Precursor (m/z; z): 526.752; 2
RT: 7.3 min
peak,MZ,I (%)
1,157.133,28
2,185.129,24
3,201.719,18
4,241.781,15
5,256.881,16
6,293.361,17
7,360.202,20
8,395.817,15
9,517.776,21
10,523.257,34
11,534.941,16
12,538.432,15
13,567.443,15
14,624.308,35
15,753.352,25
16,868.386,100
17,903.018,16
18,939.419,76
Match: IADETYGQR
Chance of being right: 99%
PTMs: none
Matched intensity: 68%
Bonds covered: 6 of 8
From protein: Transglutaminase (CPZ25_007980, A0A4P9C6Z5)
Precursor neutral mass: 1051.489 Da
Order not fixed by the main ion series: G7-R9
Fragment assignments:
| m/z | ion |
|---|---|
| 157.133 | a2 |
| 185.129 | b2 |
| 360.202 | y3 |
| 523.257 | y4 |
| 624.308 | y5 |
| 753.352 | y6 |
| 868.386 | y7 |
| 939.419 | y8 |

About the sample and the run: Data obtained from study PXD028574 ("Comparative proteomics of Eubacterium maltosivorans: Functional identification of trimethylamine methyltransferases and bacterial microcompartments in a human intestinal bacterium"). Sample from Eubacterium maltosivorans. Sample conditions: material: cells; medium: basal medium with 2.5 g/L peptone and 2.5 g/L yeast extract; time: late exponential phase. Proteins were cut into peptides with trypsin. How were the spectra acquired? On Orbitrap Exploris 480, using HCD.